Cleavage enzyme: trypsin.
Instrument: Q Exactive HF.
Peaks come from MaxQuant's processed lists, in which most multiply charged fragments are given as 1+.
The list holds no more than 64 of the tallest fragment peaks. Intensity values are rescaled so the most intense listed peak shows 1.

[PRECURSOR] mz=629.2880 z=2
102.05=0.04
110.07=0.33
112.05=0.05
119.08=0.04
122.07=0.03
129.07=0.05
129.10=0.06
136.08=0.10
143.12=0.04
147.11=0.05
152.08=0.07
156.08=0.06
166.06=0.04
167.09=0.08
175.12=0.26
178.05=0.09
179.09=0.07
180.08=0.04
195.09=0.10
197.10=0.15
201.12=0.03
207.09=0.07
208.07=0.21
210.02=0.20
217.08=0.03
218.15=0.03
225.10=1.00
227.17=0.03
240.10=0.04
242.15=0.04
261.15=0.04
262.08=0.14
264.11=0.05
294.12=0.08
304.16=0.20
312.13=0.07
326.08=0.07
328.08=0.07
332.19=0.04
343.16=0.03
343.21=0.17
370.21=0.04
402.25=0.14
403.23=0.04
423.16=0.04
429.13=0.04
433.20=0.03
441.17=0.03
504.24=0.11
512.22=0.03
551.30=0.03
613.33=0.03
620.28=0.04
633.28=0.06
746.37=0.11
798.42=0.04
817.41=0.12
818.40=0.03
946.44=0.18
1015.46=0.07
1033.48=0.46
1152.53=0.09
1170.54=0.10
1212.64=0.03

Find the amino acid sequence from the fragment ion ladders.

A neutral mass of 1256.561 Da follows from the precursor at m/z 629.2880 with charge 2+.

y-ion series, C-terminus onward, starting at 19.018 (water plus a proton):
y1 175.12: +156.10 = R
y2 304.16: +129.04 = E
y3 433.20: +129.04 = E
y4 504.24: +71.04 = A
y5 633.28: +129.04 = E
y6 746.37: +113.09 = L/I
y7 817.41: +71.04 = A
y8 946.44: +129.03 = E
y9 1033.48: +87.04 = S
y10 1170.54: +137.06 = H
Mass difference, last y ion to MH+: 87.03 = S

b fragments, read from the N-terminus, starting with one proton (1.007):
b2 225.10: +224.09 = a gap consistent with H + S
b3 312.13: +87.03 = S
b4 441.17: +129.04 = E

Matched to SHSEALEAEER, 1256.563 Da calc. These steps cannot tell L from I.

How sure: 99%
Ions assigned: 175.12 -> y1, 304.16 -> y2, 433.20 -> y3, 504.24 -> y4, 633.28 -> y5, 746.37 -> y6, 817.41 -> y7, 946.44 -> y8, 1033.48 -> y9, 1170.54 -> y10, 225.10 -> b2, 312.13 -> b3, 441.17 -> b4, 1015.46 -> y9-H2O, 1152.53 -> y10-H2O, 207.09 -> b2-H2O, 294.12 -> b3-H2O, 423.16 -> b4-H2O, 197.10 -> a2, 620.28 -> precursor-H2O²⁺, 217.08 -> internal SE, 102.05 -> immonium E, 110.07 -> immonium H